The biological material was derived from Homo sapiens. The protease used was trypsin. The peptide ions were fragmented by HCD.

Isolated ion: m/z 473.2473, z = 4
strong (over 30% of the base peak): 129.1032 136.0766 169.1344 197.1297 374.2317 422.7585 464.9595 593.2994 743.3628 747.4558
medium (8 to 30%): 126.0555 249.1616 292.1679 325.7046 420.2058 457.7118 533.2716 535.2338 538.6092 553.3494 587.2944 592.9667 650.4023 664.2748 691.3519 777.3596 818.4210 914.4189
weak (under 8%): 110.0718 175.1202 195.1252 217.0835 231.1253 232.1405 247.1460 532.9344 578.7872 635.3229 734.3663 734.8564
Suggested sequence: IYKSELNKHIEDGMGR
Confidence: 99%
Close rivals: none close
Modified residues: none
Calculated mass: 1888.9465 Da
Error: +7.2 ppm
Intensity explained: 42%
Bond coverage: 12 of 15
Taxon: Homo sapiens
Order not shown by the fragments: S4-E5, N7-K8, G13-M14
Explained peaks: 175.1202 y1, 232.1405 y2, 420.2058 y4, 535.2338 y5, 664.2748 y6, 777.3596 y7, 914.4189 y8, 457.7118 y8 2+, 578.7872 y10 2+, 635.3229 y11 2+, 743.3628 y13 2+, 538.6092 y14 3+, 592.9667 y15 3+, 734.3663 y13-H2O 2+, 734.8564 y13-NH3 2+, 249.1616 a2, 110.0718 imm H, 136.0766 imm Y, 593.2994 y15 3+ 13C